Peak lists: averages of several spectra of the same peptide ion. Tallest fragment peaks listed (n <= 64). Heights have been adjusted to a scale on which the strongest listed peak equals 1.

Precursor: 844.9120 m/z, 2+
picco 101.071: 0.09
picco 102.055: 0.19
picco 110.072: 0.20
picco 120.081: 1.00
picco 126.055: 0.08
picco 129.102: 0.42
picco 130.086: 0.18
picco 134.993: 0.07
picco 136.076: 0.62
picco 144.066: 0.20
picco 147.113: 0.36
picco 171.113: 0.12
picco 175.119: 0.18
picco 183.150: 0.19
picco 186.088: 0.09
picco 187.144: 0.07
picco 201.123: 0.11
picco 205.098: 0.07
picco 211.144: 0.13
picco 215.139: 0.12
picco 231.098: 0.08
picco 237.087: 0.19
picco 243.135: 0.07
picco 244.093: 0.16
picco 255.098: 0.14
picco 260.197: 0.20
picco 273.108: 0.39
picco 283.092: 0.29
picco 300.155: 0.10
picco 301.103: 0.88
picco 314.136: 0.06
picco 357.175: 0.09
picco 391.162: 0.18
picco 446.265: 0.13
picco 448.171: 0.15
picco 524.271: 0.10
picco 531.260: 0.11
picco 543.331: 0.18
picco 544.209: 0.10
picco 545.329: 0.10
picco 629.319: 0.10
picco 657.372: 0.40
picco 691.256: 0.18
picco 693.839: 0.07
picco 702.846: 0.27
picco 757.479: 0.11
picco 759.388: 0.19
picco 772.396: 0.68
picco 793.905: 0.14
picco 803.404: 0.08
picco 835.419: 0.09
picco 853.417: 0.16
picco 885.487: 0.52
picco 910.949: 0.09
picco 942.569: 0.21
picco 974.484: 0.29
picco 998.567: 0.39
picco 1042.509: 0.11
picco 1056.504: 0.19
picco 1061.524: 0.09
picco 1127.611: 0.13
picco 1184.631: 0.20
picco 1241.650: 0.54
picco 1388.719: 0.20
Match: (ac)-EEFGGELIDGGPWLK - very high
Molecular formula: C78H113N17O25 | Theoretical neutral mass: 1687.8094 Da | Matched intensity: 64% | Protein: Isocitrate dehydrogenase [NADP] (icd, P08200) | Location: 251-265 | Residues whose order the peaks leave open: P12-W13
Labelled peaks: immonium E at 102.055, immonium F at 120.081, y1-H2O+ at 129.102, y1-NH3+ at 130.086, a1+ at 144.066, y1+ at 147.113, internal FG at 205.098, internal EL-CO at 215.139, internal EL at 243.135, internal GGE at 244.093, y2+ at 260.197, a2+ at 273.108, b2-H2O+ at 283.092, internal GEL at 300.155, b2+ at 301.103, internal GGEL at 357.175, internal EFGG at 391.162, b3+ at 448.171, y4+ at 543.331, b5-H2O+ at 544.209, y6+ at 657.372, b6+ at 691.256, y14++ at 759.388, y7+ at 772.396, y8+ at 885.487, y9+ at 998.567, y10+ at 1127.611, y11+ at 1184.631, y12+ at 1241.650, y13+ at 1388.719

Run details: The sample originates from Escherichia coli. The data were collected using HCD fragmentation.